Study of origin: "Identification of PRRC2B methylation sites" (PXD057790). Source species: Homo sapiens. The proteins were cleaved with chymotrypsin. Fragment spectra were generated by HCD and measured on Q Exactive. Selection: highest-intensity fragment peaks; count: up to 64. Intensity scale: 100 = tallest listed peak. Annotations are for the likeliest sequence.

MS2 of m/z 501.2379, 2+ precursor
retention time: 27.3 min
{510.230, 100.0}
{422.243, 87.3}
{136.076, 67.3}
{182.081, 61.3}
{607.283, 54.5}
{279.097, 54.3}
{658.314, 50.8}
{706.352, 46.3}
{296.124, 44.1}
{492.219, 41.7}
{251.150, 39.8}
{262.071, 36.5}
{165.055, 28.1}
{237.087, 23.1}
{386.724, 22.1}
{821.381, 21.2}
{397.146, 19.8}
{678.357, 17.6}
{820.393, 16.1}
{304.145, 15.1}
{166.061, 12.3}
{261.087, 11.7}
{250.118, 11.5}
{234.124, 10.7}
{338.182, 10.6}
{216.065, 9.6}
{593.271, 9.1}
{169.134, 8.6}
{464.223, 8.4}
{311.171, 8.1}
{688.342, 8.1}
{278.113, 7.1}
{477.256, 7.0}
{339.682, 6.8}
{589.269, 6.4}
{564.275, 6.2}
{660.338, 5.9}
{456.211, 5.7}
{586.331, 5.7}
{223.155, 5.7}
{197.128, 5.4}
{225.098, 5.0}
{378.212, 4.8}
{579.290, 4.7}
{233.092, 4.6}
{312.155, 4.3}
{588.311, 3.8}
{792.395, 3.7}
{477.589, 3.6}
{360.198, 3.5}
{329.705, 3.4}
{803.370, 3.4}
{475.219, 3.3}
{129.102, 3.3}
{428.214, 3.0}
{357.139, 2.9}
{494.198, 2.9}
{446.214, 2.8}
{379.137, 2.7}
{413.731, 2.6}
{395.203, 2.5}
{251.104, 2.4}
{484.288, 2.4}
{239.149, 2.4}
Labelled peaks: 182.081 y1 +Y, 296.124 y2 +N, 251.150 b2 +IH, 338.182 b3 +S, 395.203 b4 +G, 510.230 b5 +D, 607.283 b6 +P, 304.145 b6^2, 706.352 b7 +V, 820.393 b8 +N, 278.113 y2-18, 279.097 y2-17, 475.219 y4-17, 492.219 b5-18, 589.269 b6-18, 688.342 b7-18, 803.370 b8-17, 223.155 a2, 579.290 a6, 678.357 a7, 792.395 a8, 169.134 int PV-28, 197.128 int PV, 225.098 int HS, 311.171 int PVN, 312.155 int DPV, 357.139 int SGDP, 397.146 int HSGD, 136.076 imm. Y
Best candidate: IHSGDPVNY
Probability: 0.99
Competing matches: none found
Mods: none
Elemental formula: C44H64N12O15
Monoisotopic mass: 1000.4614 Da
Bond coverage: 7 of 8
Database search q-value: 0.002
From protein: Small ribosomal subunit protein uS3 (RPS3, P23396)
Protein positions: 158-166
Observed mass: 1000.461 Da
Peptide ends: one end was not made by the enzyme